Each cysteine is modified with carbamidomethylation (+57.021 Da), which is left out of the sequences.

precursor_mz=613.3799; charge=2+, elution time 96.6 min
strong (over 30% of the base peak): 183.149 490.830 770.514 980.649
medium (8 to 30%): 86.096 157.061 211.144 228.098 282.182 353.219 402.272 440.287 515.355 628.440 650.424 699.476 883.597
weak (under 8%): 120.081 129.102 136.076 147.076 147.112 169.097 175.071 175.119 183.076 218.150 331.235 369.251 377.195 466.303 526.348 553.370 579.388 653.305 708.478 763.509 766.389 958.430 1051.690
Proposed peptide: SSAPIAALLAIAK [99%]
Modifications: none
Chemical formula: C56H100N14O16
Calculated mass: 1224.7442 Da
Backbone bonds with an ion: 11 of 12
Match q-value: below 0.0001
Stretches of unproven order: none
Ion assignments: L/I immonium at 86.10, y1-H2O at 129.10, a2 at 147.08, y1 at 147.11, b2-H2O at 157.06, int. AP at 169.10, b2 at 175.07, int. PI-CO at 183.15, int. PI at 211.14, y2 at 218.15, b3-H2O at 228.10, int. API at 282.18, y3 at 331.24, int. APIA at 353.22, int. IAAL at 369.25, y4 at 402.27, int. PIAAL at 466.30, y10^2 at 490.83, y5 at 515.36, y11^2 at 526.35, int. PIAALL at 579.39, y6 at 628.44, y7 at 699.48, y8 at 770.51, y9 at 883.60, y10 at 980.65, y11 at 1051.69

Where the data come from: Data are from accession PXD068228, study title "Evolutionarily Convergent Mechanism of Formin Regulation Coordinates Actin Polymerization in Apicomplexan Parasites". Material from Toxoplasma gondii ME49 was analysed. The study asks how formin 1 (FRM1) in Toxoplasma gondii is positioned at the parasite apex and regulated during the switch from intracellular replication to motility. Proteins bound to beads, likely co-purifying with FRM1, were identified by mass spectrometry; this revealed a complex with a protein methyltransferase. Protein cleavage by trypsin. The mass spectrometer was Orbitrap Eclipse.